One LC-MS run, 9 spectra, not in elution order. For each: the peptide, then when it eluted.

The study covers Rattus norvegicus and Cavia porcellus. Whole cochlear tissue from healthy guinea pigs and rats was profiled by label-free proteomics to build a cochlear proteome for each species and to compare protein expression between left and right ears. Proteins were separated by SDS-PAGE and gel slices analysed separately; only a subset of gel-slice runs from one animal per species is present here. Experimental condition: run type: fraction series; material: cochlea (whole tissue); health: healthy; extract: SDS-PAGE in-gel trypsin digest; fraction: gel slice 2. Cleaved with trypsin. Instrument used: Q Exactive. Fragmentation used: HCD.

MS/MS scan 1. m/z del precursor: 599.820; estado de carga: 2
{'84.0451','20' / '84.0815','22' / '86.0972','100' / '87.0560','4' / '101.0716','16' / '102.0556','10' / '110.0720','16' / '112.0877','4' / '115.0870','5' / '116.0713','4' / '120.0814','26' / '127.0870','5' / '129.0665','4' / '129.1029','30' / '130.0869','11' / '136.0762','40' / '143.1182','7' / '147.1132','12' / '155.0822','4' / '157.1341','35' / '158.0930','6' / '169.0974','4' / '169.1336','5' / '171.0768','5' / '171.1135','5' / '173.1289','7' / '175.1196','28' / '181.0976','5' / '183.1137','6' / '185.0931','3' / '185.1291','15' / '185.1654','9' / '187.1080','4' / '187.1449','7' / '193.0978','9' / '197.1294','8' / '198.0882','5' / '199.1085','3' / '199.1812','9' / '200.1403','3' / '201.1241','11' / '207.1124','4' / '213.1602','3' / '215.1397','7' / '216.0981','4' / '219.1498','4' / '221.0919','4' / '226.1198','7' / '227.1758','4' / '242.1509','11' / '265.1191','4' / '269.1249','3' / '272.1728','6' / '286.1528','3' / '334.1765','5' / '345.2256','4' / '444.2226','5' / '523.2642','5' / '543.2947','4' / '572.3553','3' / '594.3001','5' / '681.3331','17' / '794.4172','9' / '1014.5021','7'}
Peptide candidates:
1. AIGYLSAGYQR (99%)
Annotated peaks:
{'84.0451','20' "imm(Q-NH3)" / '84.0815','22' "unknown" / '86.0972','100' "imm(L/I)" / '87.0560','4' "unknown" / '101.0716','16' "imm(Q)" / '102.0556','10' "unknown" / '110.0720','16' "unknown" / '112.0877','4' "imm(R-NH3)" / '115.0870','5' "unknown" / '116.0713','4' "unknown" / '120.0814','26' "unknown" / '127.0870','5' "unknown" / '129.0665','4' "internal-AG" / '129.1029','30' "unknown" / '130.0869','11' "unknown" / '136.0762','40' "imm(Y)" / '143.1182','7' "internal-IG-CO" / '147.1132','12' "unknown" / '155.0822','4' "unknown" / '157.1341','35' "a(2)" / '158.0930','6' "y(1)-NH3" / '169.0974','4' "unknown" / '169.1336','5' "unknown" / '171.0768','5' "unknown" / '171.1135','5' "internal-IG" / '173.1289','7' "internal-LS-CO" / '175.1196','28' "y(1)" / '181.0976','5' "unknown" / '183.1137','6' "internal-LS-H2O" / '185.0931','3' "unknown" / '185.1291','15' "b(2)" / '185.1654','9' "unknown" / '187.1080','4' "unknown" / '187.1449','7' "unknown" / '193.0978','9' "internal-GY-CO" / '197.1294','8' "unknown" / '198.0882','5' "internal-SAG-H2O" / '199.1085','3' "unknown" / '199.1812','9' "unknown" / '200.1403','3' "unknown" / '201.1241','11' "internal-LS" / '207.1124','4' "unknown" / '213.1602','3' "unknown" / '215.1397','7' "unknown" / '216.0981','4' "internal-SAG" / '219.1498','4' "unknown" / '221.0919','4' "internal-GY" / '226.1198','7' "unknown" / '227.1758','4' "unknown" / '242.1509','11' "b(3)" / '265.1191','4' "unknown" / '269.1249','3' "unknown" / '272.1728','6' "unknown" / '286.1528','3' "y(2)-NH3" / '334.1765','5' "internal-IGY" / '345.2256','4' "unknown" / '444.2226','5' "unknown" / '523.2642','5' "y(4)" / '543.2947','4' "unknown" / '572.3553','3' "unknown" / '594.3001','5' "y(5)" / '681.3331','17' "y(6)" / '794.4172','9' "y(7)" / '1014.5021','7' "y(9)"}
Elution time: 28.3 minutes

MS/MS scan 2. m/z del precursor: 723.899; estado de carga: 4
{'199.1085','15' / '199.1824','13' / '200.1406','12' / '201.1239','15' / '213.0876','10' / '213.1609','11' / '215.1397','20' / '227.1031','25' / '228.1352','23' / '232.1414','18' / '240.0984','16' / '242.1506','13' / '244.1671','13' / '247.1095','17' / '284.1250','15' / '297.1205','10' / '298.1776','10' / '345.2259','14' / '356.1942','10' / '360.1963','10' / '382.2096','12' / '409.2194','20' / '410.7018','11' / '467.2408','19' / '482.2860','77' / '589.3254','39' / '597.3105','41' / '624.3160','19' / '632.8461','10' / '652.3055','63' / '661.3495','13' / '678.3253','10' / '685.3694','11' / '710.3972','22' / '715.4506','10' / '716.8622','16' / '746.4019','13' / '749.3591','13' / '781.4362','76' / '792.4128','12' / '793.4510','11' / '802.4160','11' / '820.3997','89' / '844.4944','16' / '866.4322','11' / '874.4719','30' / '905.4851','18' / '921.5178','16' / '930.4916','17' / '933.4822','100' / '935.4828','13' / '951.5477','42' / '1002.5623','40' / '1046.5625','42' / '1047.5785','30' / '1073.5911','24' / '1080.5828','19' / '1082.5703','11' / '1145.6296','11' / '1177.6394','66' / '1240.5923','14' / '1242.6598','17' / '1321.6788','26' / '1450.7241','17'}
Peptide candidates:
1. ASLHGGEPAILVQQGLGSPEGIAIDHLGR (99%)
Annotated peaks:
{'199.1085','15' "internal-EP-CO" / '199.1824','13' "unknown" / '200.1406','12' "internal-VQ-CO" / '201.1239','15' "internal-SL" / '213.0876','10' "unknown" / '213.1609','11' "internal-LV" / '215.1397','20' "unknown" / '227.1031','25' "internal-EP" / '228.1352','23' "internal-VQ" / '232.1414','18' "y(2)" / '240.0984','16' "unknown" / '242.1506','13' "internal-GIA" / '244.1671','13' "a(3)" / '247.1095','17' "unknown" / '284.1250','15' "internal-GEP" / '297.1205','10' "unknown" / '298.1776','10' "unknown" / '345.2259','14' "y(3)" / '356.1942','10' "internal-VQQ" / '360.1963','10' "unknown" / '382.2096','12' "y(7)-H2O++" / '409.2194','20' "b(4)" / '410.7018','11' "b(9)++" / '467.2408','19' "b(10)++" / '482.2860','77' "y(4)" / '589.3254','39' "y(11)++" / '597.3105','41' "y(5)" / '624.3160','19' "y(12)-NH3++" / '632.8461','10' "y(12)++" / '652.3055','63' "b(7)" / '661.3495','13' "y(13)++" / '678.3253','10' "unknown" / '685.3694','11' "unknown" / '710.3972','22' "y(6)" / '715.4506','10' "unknown" / '716.8622','16' "unknown" / '746.4019','13' "y(15)++" / '749.3591','13' "b(8)" / '781.4362','76' "y(7)" / '792.4128','12' "unknown" / '793.4510','11' "unknown" / '802.4160','11' "unknown" / '820.3997','89' "b(9)" / '844.4944','16' "unknown" / '866.4322','11' "unknown" / '874.4719','30' "y(17)++" / '905.4851','18' "a(10)" / '921.5178','16' "unknown" / '930.4916','17' "unknown" / '933.4822','100' "b(10)" / '935.4828','13' "unknown" / '951.5477','42' "y(9)" / '1002.5623','40' "unknown" / '1046.5625','42' "b(11)" / '1047.5785','30' "unknown" / '1073.5911','24' "unknown" / '1080.5828','19' "y(10)" / '1082.5703','11' "unknown" / '1145.6296','11' "b(12)" / '1177.6394','66' "y(11)" / '1240.5923','14' "unknown" / '1242.6598','17' "y(25)++" / '1321.6788','26' "y(13)" / '1450.7241','17' "unknown"}
Elution time: 37.7 minutes

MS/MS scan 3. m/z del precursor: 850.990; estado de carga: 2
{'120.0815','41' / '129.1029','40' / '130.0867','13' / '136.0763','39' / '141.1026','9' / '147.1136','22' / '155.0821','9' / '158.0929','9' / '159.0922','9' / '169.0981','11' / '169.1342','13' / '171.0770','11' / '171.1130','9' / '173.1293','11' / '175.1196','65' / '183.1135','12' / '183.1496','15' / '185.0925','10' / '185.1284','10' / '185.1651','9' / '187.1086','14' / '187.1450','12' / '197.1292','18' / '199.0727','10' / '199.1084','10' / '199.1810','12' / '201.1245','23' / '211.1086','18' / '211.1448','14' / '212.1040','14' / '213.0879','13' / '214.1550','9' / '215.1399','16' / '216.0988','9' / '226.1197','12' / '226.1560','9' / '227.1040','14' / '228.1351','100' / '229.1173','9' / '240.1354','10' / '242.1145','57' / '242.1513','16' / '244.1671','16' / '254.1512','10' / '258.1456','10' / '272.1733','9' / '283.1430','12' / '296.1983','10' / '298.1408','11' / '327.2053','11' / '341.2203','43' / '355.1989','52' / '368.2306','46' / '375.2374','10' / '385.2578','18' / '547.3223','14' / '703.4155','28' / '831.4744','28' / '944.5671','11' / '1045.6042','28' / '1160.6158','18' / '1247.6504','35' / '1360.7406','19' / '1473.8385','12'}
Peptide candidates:
1. VQLLSDTIQGVTATVR (99%)
Annotated peaks:
{'120.0815','41' "unknown" / '129.1029','40' "unknown" / '130.0867','13' "unknown" / '136.0763','39' "unknown" / '141.1026','9' "unknown" / '147.1136','22' "unknown" / '155.0821','9' "unknown" / '158.0929','9' "y(1)-NH3" / '159.0922','9' "unknown" / '169.0981','11' "unknown" / '169.1342','13' "unknown" / '171.0770','11' "unknown" / '171.1130','9' "unknown" / '173.1293','11' "unknown" / '175.1196','65' "y(1)" / '183.1135','12' "unknown" / '183.1496','15' "unknown" / '185.0925','10' "unknown" / '185.1284','10' "unknown" / '185.1651','9' "unknown" / '187.1086','14' "unknown" / '187.1450','12' "unknown" / '197.1292','18' "unknown" / '199.0727','10' "unknown" / '199.1084','10' "unknown" / '199.1810','12' "unknown" / '201.1245','23' "unknown" / '211.1086','18' "b(2)-NH3" / '211.1448','14' "unknown" / '212.1040','14' "unknown" / '213.0879','13' "unknown" / '214.1550','9' "unknown" / '215.1399','16' "unknown" / '216.0988','9' "unknown" / '226.1197','12' "unknown" / '226.1560','9' "unknown" / '227.1040','14' "unknown" / '228.1351','100' "b(2)" / '229.1173','9' "unknown" / '240.1354','10' "internal-GVT-H2O" / '242.1145','57' "unknown" / '242.1513','16' "unknown" / '244.1671','16' "unknown" / '254.1512','10' "unknown" / '258.1456','10' "internal-GVT" / '272.1733','9' "unknown" / '283.1430','12' "unknown" / '296.1983','10' "unknown" / '298.1408','11' "unknown" / '327.2053','11' "unknown" / '341.2203','43' "b(3)" / '355.1989','52' "unknown" / '368.2306','46' "unknown" / '375.2374','10' "y(3)" / '385.2578','18' "unknown" / '547.3223','14' "y(5)" / '703.4155','28' "y(7)" / '831.4744','28' "y(8)" / '944.5671','11' "y(9)" / '1045.6042','28' "y(10)" / '1160.6158','18' "y(11)" / '1247.6504','35' "y(12)" / '1360.7406','19' "y(13)" / '1473.8385','12' "y(14)"}
Elution time: 36.6 minutes

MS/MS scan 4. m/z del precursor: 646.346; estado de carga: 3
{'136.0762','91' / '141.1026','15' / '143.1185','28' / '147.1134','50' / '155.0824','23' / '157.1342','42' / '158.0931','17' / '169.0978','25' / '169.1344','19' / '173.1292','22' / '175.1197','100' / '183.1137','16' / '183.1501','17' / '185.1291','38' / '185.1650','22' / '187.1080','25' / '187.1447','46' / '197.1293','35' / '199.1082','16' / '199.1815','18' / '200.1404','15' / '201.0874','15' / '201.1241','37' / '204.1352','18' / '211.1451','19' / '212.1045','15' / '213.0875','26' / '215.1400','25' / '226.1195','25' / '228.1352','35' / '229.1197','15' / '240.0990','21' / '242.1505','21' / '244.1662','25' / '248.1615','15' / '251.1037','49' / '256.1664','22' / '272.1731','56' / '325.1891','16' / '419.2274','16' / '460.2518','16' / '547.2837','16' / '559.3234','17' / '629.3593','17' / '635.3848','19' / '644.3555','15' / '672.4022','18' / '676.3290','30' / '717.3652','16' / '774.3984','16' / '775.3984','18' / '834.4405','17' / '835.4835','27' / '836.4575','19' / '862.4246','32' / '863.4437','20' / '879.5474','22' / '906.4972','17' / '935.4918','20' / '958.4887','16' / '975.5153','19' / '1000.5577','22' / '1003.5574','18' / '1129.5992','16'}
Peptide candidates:
1. GGIVQSGTYVLSVEQGNTK (99%)
Annotated peaks:
{'136.0762','91' "imm(Y)" / '141.1026','15' "unknown" / '143.1185','28' "unknown" / '147.1134','50' "y(1)" / '155.0824','23' "unknown" / '157.1342','42' "unknown" / '158.0931','17' "unknown" / '169.0978','25' "unknown" / '169.1344','19' "unknown" / '173.1292','22' "unknown" / '175.1197','100' "unknown" / '183.1137','16' "unknown" / '183.1501','17' "unknown" / '185.1291','38' "unknown" / '185.1650','22' "unknown" / '187.1080','25' "unknown" / '187.1447','46' "unknown" / '197.1293','35' "unknown" / '199.1082','16' "unknown" / '199.1815','18' "unknown" / '200.1404','15' "a(3)" / '201.0874','15' "unknown" / '201.1241','37' "unknown" / '204.1352','18' "unknown" / '211.1451','19' "unknown" / '212.1045','15' "unknown" / '213.0875','26' "unknown" / '215.1400','25' "unknown" / '226.1195','25' "unknown" / '228.1352','35' "b(3)" / '229.1197','15' "unknown" / '240.0990','21' "unknown" / '242.1505','21' "unknown" / '244.1662','25' "unknown" / '248.1615','15' "y(2)" / '251.1037','49' "unknown" / '256.1664','22' "unknown" / '272.1731','56' "unknown" / '325.1891','16' "unknown" / '419.2274','16' "y(4)" / '460.2518','16' "unknown" / '547.2837','16' "y(5)" / '559.3234','17' "unknown" / '629.3593','17' "unknown" / '635.3848','19' "unknown" / '644.3555','15' "unknown" / '672.4022','18' "unknown" / '676.3290','30' "y(6)" / '717.3652','16' "unknown" / '774.3984','16' "unknown" / '775.3984','18' "y(7)" / '834.4405','17' "unknown" / '835.4835','27' "unknown" / '836.4575','19' "unknown" / '862.4246','32' "y(8)" / '863.4437','20' "unknown" / '879.5474','22' "unknown" / '906.4972','17' "unknown" / '935.4918','20' "unknown" / '958.4887','16' "y(9)-NH3" / '975.5153','19' "y(9)" / '1000.5577','22' "unknown" / '1003.5574','18' "unknown" / '1129.5992','16' "unknown"}
Elution time: 32.4 minutes

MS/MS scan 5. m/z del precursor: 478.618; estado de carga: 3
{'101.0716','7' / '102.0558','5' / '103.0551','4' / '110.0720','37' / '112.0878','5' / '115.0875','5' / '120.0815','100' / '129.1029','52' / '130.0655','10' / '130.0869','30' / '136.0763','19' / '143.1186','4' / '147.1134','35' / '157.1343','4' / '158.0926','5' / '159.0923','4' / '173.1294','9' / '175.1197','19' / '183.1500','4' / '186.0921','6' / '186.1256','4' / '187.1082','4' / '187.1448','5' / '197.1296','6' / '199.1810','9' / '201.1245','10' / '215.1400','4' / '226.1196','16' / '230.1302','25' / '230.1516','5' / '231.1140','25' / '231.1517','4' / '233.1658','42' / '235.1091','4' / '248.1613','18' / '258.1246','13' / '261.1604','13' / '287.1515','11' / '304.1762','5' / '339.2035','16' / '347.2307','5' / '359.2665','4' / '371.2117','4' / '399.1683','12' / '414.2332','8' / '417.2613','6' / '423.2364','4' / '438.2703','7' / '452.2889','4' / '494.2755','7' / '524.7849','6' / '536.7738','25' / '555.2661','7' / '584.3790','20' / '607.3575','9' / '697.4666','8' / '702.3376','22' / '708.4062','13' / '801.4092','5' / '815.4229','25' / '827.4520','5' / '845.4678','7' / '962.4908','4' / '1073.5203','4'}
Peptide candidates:
1. KFSLLHTLATFR (99%)
Annotated peaks:
{'101.0716','7' "unknown" / '102.0558','5' "unknown" / '103.0551','4' "unknown" / '110.0720','37' "imm(H)" / '112.0878','5' "imm(R-NH3)" / '115.0875','5' "unknown" / '120.0815','100' "imm(F)" / '129.1029','52' "unknown" / '130.0655','10' "unknown" / '130.0869','30' "unknown" / '136.0763','19' "unknown" / '143.1186','4' "unknown" / '147.1134','35' "unknown" / '157.1343','4' "unknown" / '158.0926','5' "y(1)-NH3" / '159.0923','4' "unknown" / '173.1294','9' "unknown" / '175.1197','19' "y(1)" / '183.1500','4' "unknown" / '186.0921','6' "unknown" / '186.1256','4' "unknown" / '187.1082','4' "unknown" / '187.1448','5' "unknown" / '197.1296','6' "unknown" / '199.1810','9' "unknown" / '201.1245','10' "unknown" / '215.1400','4' "unknown" / '226.1196','16' "unknown" / '230.1302','25' "unknown" / '230.1516','5' "unknown" / '231.1140','25' "unknown" / '231.1517','4' "unknown" / '233.1658','42' "unknown" / '235.1091','4' "unknown" / '248.1613','18' "unknown" / '258.1246','13' "unknown" / '261.1604','13' "unknown" / '287.1515','11' "unknown" / '304.1762','5' "y(2)-H2O" / '339.2035','16' "unknown" / '347.2307','5' "unknown" / '359.2665','4' "unknown" / '371.2117','4' "unknown" / '399.1683','12' "unknown" / '414.2332','8' "y(7)-H2O++" / '417.2613','6' "unknown" / '423.2364','4' "y(3)" / '438.2703','7' "unknown" / '452.2889','4' "unknown" / '494.2755','7' "y(4)" / '524.7849','6' "unknown" / '536.7738','25' "unknown" / '555.2661','7' "unknown" / '584.3790','20' "unknown" / '607.3575','9' "y(5)" / '697.4666','8' "unknown" / '702.3376','22' "unknown" / '708.4062','13' "y(6)" / '801.4092','5' "unknown" / '815.4229','25' "unknown" / '827.4520','5' "y(7)-H2O" / '845.4678','7' "y(7)" / '962.4908','4' "unknown" / '1073.5203','4' "unknown"}
Elution time: 36.2 minutes

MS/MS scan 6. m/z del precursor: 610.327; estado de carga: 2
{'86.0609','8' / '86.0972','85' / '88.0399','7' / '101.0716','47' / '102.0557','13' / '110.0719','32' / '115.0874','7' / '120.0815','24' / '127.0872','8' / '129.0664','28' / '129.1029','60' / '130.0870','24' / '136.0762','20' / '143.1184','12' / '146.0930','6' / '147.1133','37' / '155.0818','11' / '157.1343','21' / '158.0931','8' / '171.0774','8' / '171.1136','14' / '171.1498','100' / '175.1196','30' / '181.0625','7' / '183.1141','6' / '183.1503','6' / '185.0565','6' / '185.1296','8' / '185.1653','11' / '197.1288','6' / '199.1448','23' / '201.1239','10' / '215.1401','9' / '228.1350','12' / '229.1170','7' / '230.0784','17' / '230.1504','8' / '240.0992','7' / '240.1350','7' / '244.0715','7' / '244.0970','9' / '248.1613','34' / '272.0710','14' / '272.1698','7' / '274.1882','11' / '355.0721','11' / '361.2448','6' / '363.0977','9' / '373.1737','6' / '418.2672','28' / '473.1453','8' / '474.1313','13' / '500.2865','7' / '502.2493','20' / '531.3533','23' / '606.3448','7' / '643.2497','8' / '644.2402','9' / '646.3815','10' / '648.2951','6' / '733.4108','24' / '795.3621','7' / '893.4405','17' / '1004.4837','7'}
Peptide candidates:
1. VVQC(+57.02)SDLGLTK (99%)
Annotated peaks:
{'86.0609','8' "unknown" / '86.0972','85' "imm(L/I)" / '88.0399','7' "imm(D)" / '101.0716','47' "imm(Q)" / '102.0557','13' "unknown" / '110.0719','32' "unknown" / '115.0874','7' "unknown" / '120.0815','24' "unknown" / '127.0872','8' "unknown" / '129.0664','28' "unknown" / '129.1029','60' "y(1)-H2O" / '130.0870','24' "y(1)-NH3" / '136.0762','20' "unknown" / '143.1184','12' "internal-LG-CO" / '146.0930','6' "unknown" / '147.1133','37' "y(1)" / '155.0818','11' "unknown" / '157.1343','21' "unknown" / '158.0931','8' "unknown" / '171.0774','8' "unknown" / '171.1136','14' "internal-LG" / '171.1498','100' "a(2)" / '175.1196','30' "unknown" / '181.0625','7' "unknown" / '183.1141','6' "unknown" / '183.1503','6' "unknown" / '185.0565','6' "unknown" / '185.1296','8' "unknown" / '185.1653','11' "unknown" / '197.1288','6' "internal-LT-H2O" / '199.1448','23' "b(2)" / '201.1239','10' "internal-DL-CO" / '215.1401','9' "internal-LT" / '228.1350','12' "internal-VQ" / '229.1170','7' "internal-DL" / '230.0784','17' "unknown" / '230.1504','8' "y(2)-H2O" / '240.0992','7' "unknown" / '240.1350','7' "unknown" / '244.0715','7' "unknown" / '244.0970','9' "unknown" / '248.1613','34' "y(2)" / '272.0710','14' "unknown" / '272.1698','7' "unknown" / '274.1882','11' "unknown" / '355.0721','11' "unknown" / '361.2448','6' "y(3)" / '363.0977','9' "internal-C(+57.02)SD" / '373.1737','6' "internal-SDLG" / '418.2672','28' "y(4)" / '473.1453','8' "unknown" / '474.1313','13' "unknown" / '500.2865','7' "unknown" / '502.2493','20' "y(9)-H2O++" / '531.3533','23' "y(5)" / '606.3448','7' "unknown" / '643.2497','8' "unknown" / '644.2402','9' "unknown" / '646.3815','10' "y(6)" / '648.2951','6' "unknown" / '733.4108','24' "y(7)" / '795.3621','7' "unknown" / '893.4405','17' "y(8)" / '1004.4837','7' "y(9)-NH3"}
Elution time: 25.4 minutes

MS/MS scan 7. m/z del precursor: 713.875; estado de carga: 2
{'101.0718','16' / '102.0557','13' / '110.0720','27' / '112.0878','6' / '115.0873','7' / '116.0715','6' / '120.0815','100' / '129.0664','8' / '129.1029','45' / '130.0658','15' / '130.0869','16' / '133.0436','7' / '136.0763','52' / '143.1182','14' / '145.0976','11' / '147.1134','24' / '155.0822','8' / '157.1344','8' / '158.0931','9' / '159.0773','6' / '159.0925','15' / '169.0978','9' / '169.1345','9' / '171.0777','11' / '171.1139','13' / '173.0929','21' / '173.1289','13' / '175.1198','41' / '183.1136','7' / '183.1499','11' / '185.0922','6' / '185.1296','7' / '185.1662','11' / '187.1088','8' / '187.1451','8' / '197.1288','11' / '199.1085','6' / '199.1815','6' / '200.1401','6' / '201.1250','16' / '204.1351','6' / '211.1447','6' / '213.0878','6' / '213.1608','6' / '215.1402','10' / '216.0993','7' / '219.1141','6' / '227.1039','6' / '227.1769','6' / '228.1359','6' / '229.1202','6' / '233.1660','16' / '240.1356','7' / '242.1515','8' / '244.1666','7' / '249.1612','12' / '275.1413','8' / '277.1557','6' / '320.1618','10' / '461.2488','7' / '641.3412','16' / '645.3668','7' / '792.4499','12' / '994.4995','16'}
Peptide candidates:
1. TAFISDFAITANR (99%)
Annotated peaks:
{'101.0718','16' "unknown" / '102.0557','13' "unknown" / '110.0720','27' "unknown" / '112.0878','6' "imm(R-NH3)" / '115.0873','7' "unknown" / '116.0715','6' "unknown" / '120.0815','100' "imm(F)" / '129.0664','8' "unknown" / '129.1029','45' "unknown" / '130.0658','15' "unknown" / '130.0869','16' "unknown" / '133.0436','7' "unknown" / '136.0763','52' "unknown" / '143.1182','14' "unknown" / '145.0976','11' "a(2)" / '147.1134','24' "unknown" / '155.0822','8' "b(2)-H2O" / '157.1344','8' "unknown" / '158.0931','9' "y(1)-NH3" / '159.0773','6' "unknown" / '159.0925','15' "unknown" / '169.0978','9' "unknown" / '169.1345','9' "unknown" / '171.0777','11' "unknown" / '171.1139','13' "unknown" / '173.0929','21' "b(2)" / '173.1289','13' "unknown" / '175.1198','41' "y(1)" / '183.1136','7' "unknown" / '183.1499','11' "unknown" / '185.0922','6' "unknown" / '185.1296','7' "unknown" / '185.1662','11' "unknown" / '187.1088','8' "unknown" / '187.1451','8' "unknown" / '197.1288','11' "unknown" / '199.1085','6' "unknown" / '199.1815','6' "unknown" / '200.1401','6' "unknown" / '201.1250','16' "unknown" / '204.1351','6' "unknown" / '211.1447','6' "unknown" / '213.0878','6' "unknown" / '213.1608','6' "unknown" / '215.1402','10' "unknown" / '216.0993','7' "unknown" / '219.1141','6' "unknown" / '227.1039','6' "unknown" / '227.1769','6' "unknown" / '228.1359','6' "unknown" / '229.1202','6' "unknown" / '233.1660','16' "unknown" / '240.1356','7' "unknown" / '242.1515','8' "unknown" / '244.1666','7' "unknown" / '249.1612','12' "unknown" / '275.1413','8' "unknown" / '277.1557','6' "unknown" / '320.1618','10' "b(3)" / '461.2488','7' "y(4)" / '641.3412','16' "unknown" / '645.3668','7' "y(6)" / '792.4499','12' "unknown" / '994.4995','16' "y(9)"}
Elution time: 35.8 minutes

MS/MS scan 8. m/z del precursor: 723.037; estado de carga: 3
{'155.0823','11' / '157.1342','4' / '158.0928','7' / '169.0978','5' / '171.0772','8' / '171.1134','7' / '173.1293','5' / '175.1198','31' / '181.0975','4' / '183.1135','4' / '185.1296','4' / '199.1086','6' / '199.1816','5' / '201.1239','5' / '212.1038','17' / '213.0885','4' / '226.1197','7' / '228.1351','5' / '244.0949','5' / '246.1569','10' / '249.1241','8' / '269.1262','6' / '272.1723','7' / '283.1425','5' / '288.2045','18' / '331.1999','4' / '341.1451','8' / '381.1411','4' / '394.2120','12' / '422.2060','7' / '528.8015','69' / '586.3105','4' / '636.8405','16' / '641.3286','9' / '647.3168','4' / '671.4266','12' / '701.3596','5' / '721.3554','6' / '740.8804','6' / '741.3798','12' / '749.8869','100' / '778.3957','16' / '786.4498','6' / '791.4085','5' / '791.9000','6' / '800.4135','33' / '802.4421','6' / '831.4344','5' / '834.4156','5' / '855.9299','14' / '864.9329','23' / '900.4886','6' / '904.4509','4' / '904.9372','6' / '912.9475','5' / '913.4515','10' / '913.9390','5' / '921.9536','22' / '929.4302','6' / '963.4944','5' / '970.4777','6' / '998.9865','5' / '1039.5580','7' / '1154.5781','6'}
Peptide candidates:
1. GLGPNETPETDGGRDNVLVAR (99%)
Annotated peaks:
{'155.0823','11' "internal-GP" / '157.1342','4' "unknown" / '158.0928','7' "y(1)-NH3" / '169.0978','5' "unknown" / '171.0772','8' "unknown" / '171.1134','7' "b(2)" / '173.1293','5' "unknown" / '175.1198','31' "y(1)" / '181.0975','4' "internal-TP-H2O" / '183.1135','4' "unknown" / '185.1296','4' "unknown" / '199.1086','6' "internal-TP" / '199.1816','5' "unknown" / '201.1239','5' "unknown" / '212.1038','17' "internal-PN" / '213.0885','4' "unknown" / '226.1197','7' "unknown" / '228.1351','5' "b(3)" / '244.0949','5' "internal-NE" / '246.1569','10' "y(2)" / '249.1241','8' "unknown" / '269.1262','6' "internal-GPN" / '272.1723','7' "unknown" / '283.1425','5' "unknown" / '288.2045','18' "unknown" / '331.1999','4' "unknown" / '341.1451','8' "internal-PNE" / '381.1411','4' "unknown" / '394.2120','12' "unknown" / '422.2060','7' "b(5)-NH3" / '528.8015','69' "y(10)++" / '586.3105','4' "y(11)++" / '636.8405','16' "y(12)++" / '641.3286','9' "unknown" / '647.3168','4' "unknown" / '671.4266','12' "y(6)" / '701.3596','5' "y(13)++" / '721.3554','6' "unknown" / '740.8804','6' "y(14)-H2O++" / '741.3798','12' "y(14)-NH3++" / '749.8869','100' "y(14)++" / '778.3957','16' "unknown" / '786.4498','6' "y(7)" / '791.4085','5' "y(15)-H2O++" / '791.9000','6' "y(15)-NH3++" / '800.4135','33' "y(15)++" / '802.4421','6' "unknown" / '831.4344','5' "unknown" / '834.4156','5' "unknown" / '855.9299','14' "y(16)-H2O++" / '864.9329','23' "y(16)++" / '900.4886','6' "unknown" / '904.4509','4' "unknown" / '904.9372','6' "unknown" / '912.9475','5' "y(17)-H2O++" / '913.4515','10' "y(17)-H2O++ M+1" / '913.9390','5' "unknown" / '921.9536','22' "y(17)++" / '929.4302','6' "unknown" / '963.4944','5' "unknown" / '970.4777','6' "y(18)++" / '998.9865','5' "y(19)++" / '1039.5580','7' "unknown" / '1154.5781','6' "unknown"}
Elution time: 27.8 minutes

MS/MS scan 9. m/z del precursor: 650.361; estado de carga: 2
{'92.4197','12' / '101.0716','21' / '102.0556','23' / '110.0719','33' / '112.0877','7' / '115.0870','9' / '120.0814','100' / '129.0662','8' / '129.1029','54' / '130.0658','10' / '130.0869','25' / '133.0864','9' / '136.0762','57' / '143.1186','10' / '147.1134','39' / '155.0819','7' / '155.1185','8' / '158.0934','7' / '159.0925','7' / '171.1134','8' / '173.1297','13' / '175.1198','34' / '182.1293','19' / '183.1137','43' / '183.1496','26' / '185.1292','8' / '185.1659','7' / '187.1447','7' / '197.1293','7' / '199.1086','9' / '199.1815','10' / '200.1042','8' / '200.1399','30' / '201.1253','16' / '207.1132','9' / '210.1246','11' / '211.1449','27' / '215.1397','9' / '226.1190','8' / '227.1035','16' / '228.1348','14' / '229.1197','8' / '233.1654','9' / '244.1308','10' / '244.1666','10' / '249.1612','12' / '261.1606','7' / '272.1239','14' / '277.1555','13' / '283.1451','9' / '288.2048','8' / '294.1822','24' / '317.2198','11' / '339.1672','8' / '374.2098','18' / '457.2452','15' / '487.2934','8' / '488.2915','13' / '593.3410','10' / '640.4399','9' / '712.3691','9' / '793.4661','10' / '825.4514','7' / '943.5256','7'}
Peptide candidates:
1. QVEPLYLYFK (99%)
Annotated peaks:
{'92.4197','12' "unknown" / '101.0716','21' "a(1)" / '102.0556','23' "imm(E)" / '110.0719','33' "unknown" / '112.0877','7' "unknown" / '115.0870','9' "unknown" / '120.0814','100' "imm(F)" / '129.0662','8' "unknown" / '129.1029','54' "y(1)-H2O" / '130.0658','10' "unknown" / '130.0869','25' "y(1)-NH3" / '133.0864','9' "unknown" / '136.0762','57' "imm(Y)" / '143.1186','10' "unknown" / '147.1134','39' "y(1)" / '155.0819','7' "unknown" / '155.1185','8' "unknown" / '158.0934','7' "unknown" / '159.0925','7' "unknown" / '171.1134','8' "unknown" / '173.1297','13' "unknown" / '175.1198','34' "unknown" / '182.1293','19' "unknown" / '183.1137','43' "unknown" / '183.1496','26' "unknown" / '185.1292','8' "unknown" / '185.1659','7' "unknown" / '187.1447','7' "unknown" / '197.1293','7' "unknown" / '199.1086','9' "unknown" / '199.1815','10' "unknown" / '200.1042','8' "unknown" / '200.1399','30' "a(2)" / '201.1253','16' "unknown" / '207.1132','9' "unknown" / '210.1246','11' "b(2)-H2O" / '211.1449','27' "unknown" / '215.1397','9' "unknown" / '226.1190','8' "unknown" / '227.1035','16' "unknown" / '228.1348','14' "b(2)" / '229.1197','8' "unknown" / '233.1654','9' "unknown" / '244.1308','10' "unknown" / '244.1666','10' "unknown" / '249.1612','12' "unknown" / '261.1606','7' "unknown" / '272.1239','14' "unknown" / '277.1555','13' "y(2)-NH3" / '283.1451','9' "unknown" / '288.2048','8' "unknown" / '294.1822','24' "y(2)" / '317.2198','11' "unknown" / '339.1672','8' "b(3)-H2O" / '374.2098','18' "internal-PLY" / '457.2452','15' "y(3)" / '487.2934','8' "internal-PLYL" / '488.2915','13' "unknown" / '593.3410','10' "unknown" / '640.4399','9' "unknown" / '712.3691','9' "b(6)-H2O" / '793.4661','10' "unknown" / '825.4514','7' "b(7)-H2O" / '943.5256','7' "y(7)"}
Elution time: 38.4 minutes